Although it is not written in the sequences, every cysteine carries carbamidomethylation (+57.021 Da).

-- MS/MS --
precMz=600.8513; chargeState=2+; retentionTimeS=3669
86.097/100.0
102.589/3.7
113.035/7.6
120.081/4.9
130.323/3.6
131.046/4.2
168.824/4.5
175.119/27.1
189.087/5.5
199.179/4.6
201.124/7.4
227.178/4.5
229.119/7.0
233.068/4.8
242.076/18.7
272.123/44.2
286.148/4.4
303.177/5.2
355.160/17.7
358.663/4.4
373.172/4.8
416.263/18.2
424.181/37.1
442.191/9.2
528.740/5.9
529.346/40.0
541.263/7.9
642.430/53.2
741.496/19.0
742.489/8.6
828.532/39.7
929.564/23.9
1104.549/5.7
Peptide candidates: {"[Carbamyl]-DLTSVLILQR": "confident, 99%"}
Mods: carbamylation on the N-terminus | Calculated monoisotopic mass: 1199.6874 Da | Precursor error: +0.5 ppm | Intensity explained: 72% | Protein: Spectrin beta chain, erythrocytic (SPTB, P11277) | Location: 668-677 | Protein's organism: Homo sapiens | Residues the ladder does not order: D1-L2
Interpreted peaks:
| m/z | ion |
|---|---|
| 86.097 | imm L/I |
| 131.046 | a1 |
| 175.119 | y1 |
| 189.087 | TS internal |
| 272.123 | b2 |
| 286.148 | y2-NH3 |
| 303.177 | y2 |
| 355.160 | b3-H2O |
| 373.172 | b3 |
| 416.263 | y3 |
| 442.191 | b4-H2O |
| 529.346 | y4 |
| 541.263 | b5-H2O |
| 642.430 | y5 |
| 741.496 | y6 |
| 828.532 | y7 |

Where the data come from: The sample is from Homo sapiens. Conditions of this sample: material: lung tissue; clinical group: adjacent non-tumor lung; method: label-free LC-MS/MS, Q Exactive, basic reversed-phase fractionation; fraction: bRPLC fraction 06. enzyme=trypsin. Frag. method: HCD.